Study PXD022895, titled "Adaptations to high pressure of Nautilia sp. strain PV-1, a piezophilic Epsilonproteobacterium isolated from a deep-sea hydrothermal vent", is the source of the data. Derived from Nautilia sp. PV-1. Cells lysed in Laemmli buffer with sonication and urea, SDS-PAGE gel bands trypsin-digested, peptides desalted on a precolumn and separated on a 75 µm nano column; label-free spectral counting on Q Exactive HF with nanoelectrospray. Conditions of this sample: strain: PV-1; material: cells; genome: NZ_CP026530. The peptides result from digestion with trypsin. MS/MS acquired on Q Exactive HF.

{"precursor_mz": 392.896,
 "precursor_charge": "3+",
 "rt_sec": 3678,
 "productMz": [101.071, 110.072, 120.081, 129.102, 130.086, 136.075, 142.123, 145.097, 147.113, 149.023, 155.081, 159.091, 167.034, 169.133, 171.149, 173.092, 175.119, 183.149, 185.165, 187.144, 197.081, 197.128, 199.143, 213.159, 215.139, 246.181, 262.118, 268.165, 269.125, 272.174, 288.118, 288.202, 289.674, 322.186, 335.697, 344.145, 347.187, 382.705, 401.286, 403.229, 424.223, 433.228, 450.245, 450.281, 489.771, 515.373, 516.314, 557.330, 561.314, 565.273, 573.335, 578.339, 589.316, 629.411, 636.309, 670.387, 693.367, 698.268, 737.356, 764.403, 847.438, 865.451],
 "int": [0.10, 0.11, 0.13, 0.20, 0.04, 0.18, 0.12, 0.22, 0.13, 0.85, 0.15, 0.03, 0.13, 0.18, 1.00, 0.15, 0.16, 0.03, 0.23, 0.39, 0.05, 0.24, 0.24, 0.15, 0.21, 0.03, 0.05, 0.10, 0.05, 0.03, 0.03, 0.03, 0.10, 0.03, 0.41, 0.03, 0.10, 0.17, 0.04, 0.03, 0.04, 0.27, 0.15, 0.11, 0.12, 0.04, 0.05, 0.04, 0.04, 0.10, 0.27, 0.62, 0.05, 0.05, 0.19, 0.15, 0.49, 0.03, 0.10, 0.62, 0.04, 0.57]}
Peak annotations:
* 120.081 = imm(F)
* 129.102 = y1-H2O
* 130.086 = y1-NH3
* 145.097 = internal TA-CO
* 147.113 = y1
* 155.081 = internal TA-H2O
* 171.149 = a2
* 173.092 = internal TA
* 185.165 = internal VI-CO
* 187.144 = internal IT-CO
* 197.128 = internal IT-H2O
* 199.143 = b2
* 213.159 = internal VI
* 215.139 = internal IT
* 288.118 = internal TAD
* 289.674 = y5 2+
* 347.187 = y6 2+
* 382.705 = y7 2+
* 424.223 = y8-H2O 2+
* 433.228 = y8 2+
* 450.281 = y3
* 489.771 = y9 2+
* 561.314 = y5-NH3
* 578.339 = y5
* 693.367 = y6
* 764.403 = y7
* 847.438 = y8-H2O
* 865.451 = y8
Rank 1: VVITADGAFRK [0.99]
Elemental formula: C53H89N15O15
Explained intensity: 63%
Cleavages seen: 7 of 10
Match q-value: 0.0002
Protein: Acetyl-coenzyme A synthetase (acsA, B9L9V3)
Protein positions: 179-189
Looks chimeric with: LPGIVER, charge 2, m/z 392.24; its peaks: y1 175.119, b3 268.165, y3 403.229, y4 516.314, y5 573.335, y6 670.387